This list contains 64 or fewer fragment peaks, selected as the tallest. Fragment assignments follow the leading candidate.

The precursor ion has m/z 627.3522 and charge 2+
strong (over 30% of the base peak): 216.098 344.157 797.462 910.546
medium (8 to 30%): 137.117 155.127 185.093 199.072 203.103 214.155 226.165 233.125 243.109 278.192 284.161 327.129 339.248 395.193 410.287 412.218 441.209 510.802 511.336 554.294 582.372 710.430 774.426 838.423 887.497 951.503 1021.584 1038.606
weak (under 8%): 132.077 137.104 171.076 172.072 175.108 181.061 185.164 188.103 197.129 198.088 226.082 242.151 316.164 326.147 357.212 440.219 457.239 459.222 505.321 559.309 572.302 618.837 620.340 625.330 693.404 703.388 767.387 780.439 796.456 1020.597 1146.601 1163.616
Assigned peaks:
155.13	y1
226.17	y2
339.25	y3
410.29	y4
511.34	y5
582.37	y6
710.43	y7
797.46	y8
910.55	y9
1038.61	y10
216.10	b2
344.16	b3
457.24	b4
137.12	y1-H2O
693.40	y7-NH3
780.44	y8-NH3
1020.60	y10-H2O
1021.58	y10-NH3
510.80	y10-H2O++
198.09	b2-H2O
199.07	b2-NH3
326.15	b3-H2O
327.13	b3-NH3
440.22	b4-NH3
188.10	a2
316.16	a3
618.84	precursor-NH3++
214.16	internal QL-CO
242.15	internal QL
243.11	internal NQ
357.21	internal ATAL
Leading candidate: TNQLSQATALAK[Label:13C(6)15N(2)] 99%
PTMs: a heavy SILAC label on K12
Molecular formula: C46[13C]6H92N14[15N]2O19
Calculated mass: 1252.6867 Da
Precursor mass error: +2.5 ppm
Matched intensity: 69%
Backbone bonds with an ion: 10 of 11
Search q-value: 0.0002
Order not fixed by the main ion series: T1-N2

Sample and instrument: Sample origin: Homo sapiens. The sample: strain: HAP1; material: cells; dose: 5 µM; time: 4 hours; extract: diGly (ubiquitin remnant) peptide enrichment. Enzyme used for proteolysis: trypsin. The instrument in this experiment was Q Exactive Plus; ions were fragmented by HCD.